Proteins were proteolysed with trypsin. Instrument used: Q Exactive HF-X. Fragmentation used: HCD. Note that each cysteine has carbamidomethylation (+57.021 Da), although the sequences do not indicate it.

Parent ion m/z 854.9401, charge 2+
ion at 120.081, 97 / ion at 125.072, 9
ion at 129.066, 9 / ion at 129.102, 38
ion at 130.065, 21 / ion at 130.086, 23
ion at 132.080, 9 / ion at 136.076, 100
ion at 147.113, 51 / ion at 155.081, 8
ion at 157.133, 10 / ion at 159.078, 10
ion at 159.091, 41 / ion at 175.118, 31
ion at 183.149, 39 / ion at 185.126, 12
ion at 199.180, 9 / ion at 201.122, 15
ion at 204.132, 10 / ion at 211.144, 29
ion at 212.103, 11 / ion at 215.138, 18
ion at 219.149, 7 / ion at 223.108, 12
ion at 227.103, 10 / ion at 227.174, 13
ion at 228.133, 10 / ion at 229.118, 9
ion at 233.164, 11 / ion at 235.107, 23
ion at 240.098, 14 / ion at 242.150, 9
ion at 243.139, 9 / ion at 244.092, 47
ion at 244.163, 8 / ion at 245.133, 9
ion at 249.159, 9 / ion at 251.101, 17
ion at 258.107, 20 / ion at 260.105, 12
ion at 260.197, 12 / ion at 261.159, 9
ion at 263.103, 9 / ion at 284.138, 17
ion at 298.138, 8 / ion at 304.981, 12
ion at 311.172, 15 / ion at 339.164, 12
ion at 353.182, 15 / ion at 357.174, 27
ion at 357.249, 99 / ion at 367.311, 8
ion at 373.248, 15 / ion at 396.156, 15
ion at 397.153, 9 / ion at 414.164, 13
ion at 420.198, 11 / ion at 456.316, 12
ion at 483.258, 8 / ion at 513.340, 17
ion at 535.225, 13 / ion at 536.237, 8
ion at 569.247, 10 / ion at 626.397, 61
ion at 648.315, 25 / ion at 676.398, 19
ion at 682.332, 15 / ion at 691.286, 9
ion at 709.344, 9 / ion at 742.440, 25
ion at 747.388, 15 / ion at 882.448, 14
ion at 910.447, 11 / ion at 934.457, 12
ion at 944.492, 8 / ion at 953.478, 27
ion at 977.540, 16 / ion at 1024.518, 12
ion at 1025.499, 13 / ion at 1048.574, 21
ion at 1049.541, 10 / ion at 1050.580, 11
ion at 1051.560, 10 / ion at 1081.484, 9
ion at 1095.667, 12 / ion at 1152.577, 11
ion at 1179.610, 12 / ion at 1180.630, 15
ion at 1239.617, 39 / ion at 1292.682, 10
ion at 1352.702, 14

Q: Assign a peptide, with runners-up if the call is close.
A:
#1 ENIISQAASILACYR 99%

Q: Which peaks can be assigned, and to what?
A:
y1 +R: 175.118
y4 +ACY: 569.247
y5 +L: 682.332
y7 +SI: 882.448
y8 +A: 953.478
y9 +A: 1024.518
y10 +Q: 1152.577
y11 +S: 1239.617
y12 +I: 1352.702
b2 +EN: 244.092
b3 +I: 357.174
b3-H2O: 339.164
Imm-Y: 136.076

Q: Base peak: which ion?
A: The ion at m/z 136.076 is Imm-Y, corresponding to the immonium ion of tyrosine.

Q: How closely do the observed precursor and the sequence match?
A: The error is +2.5 ppm relative to the theoretical m/z of 854.9380.